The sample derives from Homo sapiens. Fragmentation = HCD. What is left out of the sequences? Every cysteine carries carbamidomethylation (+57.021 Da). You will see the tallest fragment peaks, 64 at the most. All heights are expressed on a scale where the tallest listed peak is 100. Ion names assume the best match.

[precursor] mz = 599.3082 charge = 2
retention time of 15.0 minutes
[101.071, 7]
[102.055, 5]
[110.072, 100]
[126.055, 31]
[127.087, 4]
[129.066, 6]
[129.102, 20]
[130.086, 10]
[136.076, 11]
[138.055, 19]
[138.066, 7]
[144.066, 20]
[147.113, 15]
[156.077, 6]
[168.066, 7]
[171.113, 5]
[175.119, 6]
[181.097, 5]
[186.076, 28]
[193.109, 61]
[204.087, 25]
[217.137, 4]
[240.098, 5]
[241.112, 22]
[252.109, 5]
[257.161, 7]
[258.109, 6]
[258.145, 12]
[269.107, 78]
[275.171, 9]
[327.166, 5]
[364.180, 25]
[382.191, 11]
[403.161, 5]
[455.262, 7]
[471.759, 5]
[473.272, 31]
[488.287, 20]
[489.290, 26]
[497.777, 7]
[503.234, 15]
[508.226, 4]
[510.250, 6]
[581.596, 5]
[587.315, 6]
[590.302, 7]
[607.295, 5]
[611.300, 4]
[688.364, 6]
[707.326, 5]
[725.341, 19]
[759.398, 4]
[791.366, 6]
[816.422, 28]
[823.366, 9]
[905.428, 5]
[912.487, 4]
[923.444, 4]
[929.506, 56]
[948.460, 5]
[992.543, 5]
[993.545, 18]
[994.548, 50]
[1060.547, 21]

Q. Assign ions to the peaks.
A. Q immonium (101.071), H immonium (110.072), int(GA) (129.066), y1-H2O (129.102), y1-NH3 (130.086), y1 (147.113), int(LG) (171.113), a2 (241.112), y2-H2O (257.161), y2-NH3 (258.145), b2 (269.107), y2 (275.171), int(PTQ) (327.166), b3-H2O (364.180), b3 (382.191), y4-H2O (455.262), y4 (473.272), b5 (510.250), y5 (587.315), prec-H2O 2+ (590.302), b6 (611.300), y6 (688.364), b7-H2O (707.326), b7 (725.341), y7 (759.398), y8 (816.422), b9-H2O (905.428), y9-NH3 (912.487), b9 (923.444), y9 (929.506), y10 (1060.547)

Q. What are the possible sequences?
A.
1. HMLGATNPTQK (99%)

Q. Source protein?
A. Complement C2 (C2, P06681), residues 226 to 236.